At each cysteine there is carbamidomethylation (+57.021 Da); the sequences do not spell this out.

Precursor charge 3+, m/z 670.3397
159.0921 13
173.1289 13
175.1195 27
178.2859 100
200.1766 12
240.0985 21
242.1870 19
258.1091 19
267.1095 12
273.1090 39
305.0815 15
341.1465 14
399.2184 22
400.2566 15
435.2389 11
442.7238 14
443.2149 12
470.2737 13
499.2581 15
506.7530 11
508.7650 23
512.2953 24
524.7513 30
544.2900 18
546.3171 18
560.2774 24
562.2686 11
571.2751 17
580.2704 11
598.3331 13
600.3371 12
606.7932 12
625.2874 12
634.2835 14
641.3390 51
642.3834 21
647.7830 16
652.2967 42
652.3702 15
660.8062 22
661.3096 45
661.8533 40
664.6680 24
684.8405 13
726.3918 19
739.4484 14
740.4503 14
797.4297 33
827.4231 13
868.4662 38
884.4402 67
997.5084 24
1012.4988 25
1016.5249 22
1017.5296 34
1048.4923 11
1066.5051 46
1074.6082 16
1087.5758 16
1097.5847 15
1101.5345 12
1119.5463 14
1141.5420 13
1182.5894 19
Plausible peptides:
- ARIEQQAAEQGWESLHR (confidence 0.99)
Calculated monoisotopic mass: 2007.9875 Da
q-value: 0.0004
Source protein: tRNA dimethylallyltransferase (miaA, Q8XDN3)
Protein's organism: Escherichia coli
Order taken from the database: A1-E4, S14-H16
Fragment matches: 159.09 (imm W); 175.12 (y(1)); 399.22 (b(7)(2+)); 442.72 (y(7)(2+)); 470.27 (b(4)); 499.26 (b(9)(2+)); 506.75 (y(8)(2+)); 512.30 (y(4)); 562.27 (y(9)-18(2+)); 571.28 (y(9)(2+)); 598.33 (b(5)); 606.79 (y(10)(2+)); 641.34 (y(5)); 664.67 (parent-17(3+)); 684.84 (b(12)(2+)); 726.39 (b(6)); 797.43 (b(7)); 827.42 (y(6)); 868.47 (b(8)); 884.44 (y(7)); 997.51 (b(9)); 1012.50 (y(8)); 1141.54 (y(9)); 1182.59 (b(11))

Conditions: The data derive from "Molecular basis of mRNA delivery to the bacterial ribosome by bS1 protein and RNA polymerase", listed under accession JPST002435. The sample comes from Escherichia coli. Sample conditions: fraction: peptide SEC fraction 11. Digestion protease: trypsin. Fragment spectra were generated by HCD and measured on Orbitrap Fusion Lumos.